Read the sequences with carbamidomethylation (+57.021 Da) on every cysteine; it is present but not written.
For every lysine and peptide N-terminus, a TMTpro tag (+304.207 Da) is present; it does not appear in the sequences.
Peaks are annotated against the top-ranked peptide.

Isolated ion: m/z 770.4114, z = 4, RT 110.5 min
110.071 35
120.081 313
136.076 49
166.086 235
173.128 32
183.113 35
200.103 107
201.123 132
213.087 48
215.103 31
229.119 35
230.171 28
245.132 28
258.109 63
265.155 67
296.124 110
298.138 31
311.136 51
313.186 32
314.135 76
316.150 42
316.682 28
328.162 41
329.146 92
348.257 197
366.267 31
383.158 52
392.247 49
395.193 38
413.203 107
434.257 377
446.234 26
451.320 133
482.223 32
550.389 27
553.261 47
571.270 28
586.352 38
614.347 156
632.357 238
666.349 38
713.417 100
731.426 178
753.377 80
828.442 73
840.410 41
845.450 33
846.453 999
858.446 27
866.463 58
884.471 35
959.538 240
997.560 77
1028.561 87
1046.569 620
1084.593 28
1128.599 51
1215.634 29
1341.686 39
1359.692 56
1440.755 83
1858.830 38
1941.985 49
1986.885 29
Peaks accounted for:
  166.086 y1+ +F
  265.155 y2+ +V
  434.257 b1+ +E
  632.357 b3+ +PT
  731.426 b4+ +V
  846.453 b5+ +D
  959.538 b6+ +I
  1046.569 b7+ +S
  1359.692 b10+ +PDT
  614.347 b3-H2O+
  713.417 b4-H2O+
  828.442 b5-H2O+
  1028.561 b7-H2O+
  1341.686 b10-H2O+
  1440.755 b11-H2O+
  173.128 internal TV-CO
  183.113 internal TV-H2O
  200.103 internal AQ
  201.123 internal TV
  213.087 internal PD
  215.103 internal VD
  229.119 internal DI
  245.132 internal IM
  258.109 internal QE
  296.124 internal PDT-H2O
  298.138 internal TVD-H2O
  311.136 internal AQE-H2O
  313.186 internal LAQ
  314.135 internal PDT
  316.150 internal TVD
  328.162 internal QAQ
  329.146 internal AQE
  413.203 internal PTVD
  571.270 internal PDTVGT
  120.081 imm F
Best candidate: EPTVDISPDTVGTLSLIMLAQAQEVF
Posterior probability: 90%
Modified residues: only the fixed ones; Elemental formula: C131[13C]7H225N29[15N]2O45S; Calculated mass: 3077.6167 Da; Precursor mass error: -0.1 ppm; Backbone bonds with an ion: 9 of 25; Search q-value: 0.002; Protein: Programmed cell death 6-interacting protein (Pdcd6ip, Q9QZA2); Position in protein: 174-199; Precursor neutral mass: 3077.616 Da; Cleavage: one end was not made by the enzyme; Stretches of unproven order: P2-T3, P8-T10, V11-E24

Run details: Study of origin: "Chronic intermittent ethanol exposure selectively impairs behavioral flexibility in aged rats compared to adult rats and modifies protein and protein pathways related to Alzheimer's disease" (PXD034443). The sample was prepared from Rattus norvegicus. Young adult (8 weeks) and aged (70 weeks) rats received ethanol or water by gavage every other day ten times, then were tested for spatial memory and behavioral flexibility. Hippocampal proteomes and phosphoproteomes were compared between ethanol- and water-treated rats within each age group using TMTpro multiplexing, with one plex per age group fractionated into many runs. Conditions of this sample: material: hippocampus; time: young adult (8 weeks old at start); tmt mix: ethanol gavage and water gavage rats; fraction: 5. Digestion: trypsin. Spectra were acquired on Q Exactive HF.